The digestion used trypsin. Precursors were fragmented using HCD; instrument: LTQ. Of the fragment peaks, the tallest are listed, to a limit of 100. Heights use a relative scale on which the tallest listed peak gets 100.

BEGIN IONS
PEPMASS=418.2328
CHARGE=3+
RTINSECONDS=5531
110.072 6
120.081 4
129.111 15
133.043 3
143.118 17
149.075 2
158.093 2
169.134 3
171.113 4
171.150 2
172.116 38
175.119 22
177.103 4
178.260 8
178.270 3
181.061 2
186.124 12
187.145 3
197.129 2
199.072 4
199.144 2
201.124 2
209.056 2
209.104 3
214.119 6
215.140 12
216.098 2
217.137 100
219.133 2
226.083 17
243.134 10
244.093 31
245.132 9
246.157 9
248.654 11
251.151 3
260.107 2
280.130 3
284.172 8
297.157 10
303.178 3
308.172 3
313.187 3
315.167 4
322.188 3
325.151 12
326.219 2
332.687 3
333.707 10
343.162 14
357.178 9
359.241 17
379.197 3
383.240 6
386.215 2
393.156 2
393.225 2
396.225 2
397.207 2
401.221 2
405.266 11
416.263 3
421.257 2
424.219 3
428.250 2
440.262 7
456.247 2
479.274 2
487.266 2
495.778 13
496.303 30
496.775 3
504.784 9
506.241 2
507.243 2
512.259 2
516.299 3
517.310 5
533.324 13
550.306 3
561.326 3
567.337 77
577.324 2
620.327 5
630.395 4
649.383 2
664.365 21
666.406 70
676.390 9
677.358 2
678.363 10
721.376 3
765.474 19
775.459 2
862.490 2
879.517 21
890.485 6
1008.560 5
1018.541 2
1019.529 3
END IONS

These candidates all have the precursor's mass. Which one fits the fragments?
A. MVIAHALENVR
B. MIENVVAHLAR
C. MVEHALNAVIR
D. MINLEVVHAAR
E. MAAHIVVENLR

(B)
Matching b and y ions: 2 for A, 17 for B, 2 for C, 6 for D and 2 for E.

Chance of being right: 0.99
Peak identities: 110.072 = immonium H, 143.118 = VA-CO internal, 158.093 = y1-NH3, 171.113 = VA internal, 171.150 = VV-CO internal, 175.119 = y1, 186.124 = NV-CO internal, 199.144 = VV internal, 209.104 = AH internal, 214.119 = NV internal, 215.140 = IE-CO internal, 216.098 = EN-CO internal, 217.137 = a2, 226.083 = EN-H2O internal, 243.134 = IE internal, 244.093 = EN internal, 245.132 = b2, 246.157 = y2, 248.654 = y4^2, 251.151 = HL internal, 284.172 = y5^2, 308.172 = VAH internal, 313.187 = NVV internal, 322.188 = AHL internal, 325.151 = ENV-H2O internal, 333.707 = y6^2, 343.162 = ENV internal, 357.178 = IEN internal, 359.241 = y3, 383.240 = y7^2, 393.225 = AHLA internal, 421.257 = VAHL internal, 440.262 = y8^2, 456.247 = IENV internal, 479.274 = y4-NH3, 495.778 = y9-H2O^2, 496.303 = y4, 504.784 = y9^2, 550.306 = y5-NH3, 561.326 = y10^2, 567.337 = y5, 649.383 = y6-NH3, 666.406 = y6, 765.474 = y7, 862.490 = y8-NH3, 879.517 = y8, 1008.560 = y9